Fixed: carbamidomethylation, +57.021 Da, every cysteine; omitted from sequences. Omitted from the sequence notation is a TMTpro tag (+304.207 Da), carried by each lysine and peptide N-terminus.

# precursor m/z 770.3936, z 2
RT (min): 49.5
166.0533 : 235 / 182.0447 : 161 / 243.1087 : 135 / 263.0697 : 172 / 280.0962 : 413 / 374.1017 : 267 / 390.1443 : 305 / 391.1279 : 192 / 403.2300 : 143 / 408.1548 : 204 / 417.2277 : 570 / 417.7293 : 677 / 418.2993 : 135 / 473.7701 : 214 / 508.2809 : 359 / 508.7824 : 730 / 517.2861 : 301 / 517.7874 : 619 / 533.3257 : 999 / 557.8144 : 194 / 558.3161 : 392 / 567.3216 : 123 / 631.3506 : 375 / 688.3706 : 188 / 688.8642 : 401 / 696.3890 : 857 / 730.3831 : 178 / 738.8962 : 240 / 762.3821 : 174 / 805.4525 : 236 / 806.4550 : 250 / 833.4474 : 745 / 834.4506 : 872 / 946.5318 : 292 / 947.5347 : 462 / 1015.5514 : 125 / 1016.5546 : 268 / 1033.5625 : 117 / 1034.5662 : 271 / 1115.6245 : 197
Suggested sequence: LDYHISVQNM[Oxidation]
Reliability: 0.99
Modified residues: oxidation on M10; Precursor error: +0.2 ppm; Share of listed intensity explained: 45%; Bonds covered: 9 of 9; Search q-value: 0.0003; From protein: ATP synthase peripheral stalk subunit b, mitochondrial (Atp5pb, Q9CQQ7); Neutral mass: 1538.773 Da
Annotation: {"166.0533": "y1", "243.1087": "QN internal", "263.0697": "y2-NH3", "280.0962": "y2", "390.1443": "y3-H2O", "391.1279": "y3-NH3", "408.1548": "y3", "418.2993": "b1", "473.7701": "b5(2+)", "508.2809": "b6-H2O(2+)", "517.2861": "b6(2+)", "533.3257": "b2", "557.8144": "b7-H2O(2+)", "696.3890": "b3", "805.4525": "a4", "833.4474": "b4", "946.5318": "b5", "1015.5514": "b6-H2O", "1033.5625": "b6"}

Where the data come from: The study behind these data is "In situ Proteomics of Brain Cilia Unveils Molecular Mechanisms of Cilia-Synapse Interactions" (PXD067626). In terms of species, the sample is from Mus musculus. The sample: extract: streptavidin-enriched biotinylated proteins; fraction: fraction 5. Digested with trypsin. Note that fragmentation was by HCD.